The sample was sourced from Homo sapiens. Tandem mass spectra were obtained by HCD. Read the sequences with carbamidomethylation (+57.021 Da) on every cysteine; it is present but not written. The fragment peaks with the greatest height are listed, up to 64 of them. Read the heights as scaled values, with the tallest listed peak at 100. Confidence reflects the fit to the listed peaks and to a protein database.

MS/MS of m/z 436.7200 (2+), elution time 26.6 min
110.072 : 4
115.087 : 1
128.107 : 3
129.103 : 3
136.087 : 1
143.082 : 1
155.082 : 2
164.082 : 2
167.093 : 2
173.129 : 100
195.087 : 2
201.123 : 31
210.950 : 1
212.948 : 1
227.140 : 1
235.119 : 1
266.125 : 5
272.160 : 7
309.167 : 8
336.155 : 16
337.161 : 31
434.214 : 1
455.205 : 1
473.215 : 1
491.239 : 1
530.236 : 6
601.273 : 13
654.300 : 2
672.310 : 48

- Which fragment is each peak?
  336.155 y3 +PGY | 473.215 y4 +H | 530.236 y5 +G | 601.273 y6 +A | 672.310 y7 +A | 201.123 b2 +SL | 272.160 b3 +A | 455.205 y4-H2O | 173.129 a2 | 115.087 AA-CO internal | 143.082 AA internal | 155.082 PG internal | 167.093 GH-CO internal | 195.087 GH internal | 235.119 HP internal | 266.125 AGH internal | 337.161 AAGH internal | 110.072 Imm-H

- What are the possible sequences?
  SLAAGHPGY
Assignment confidence: 90%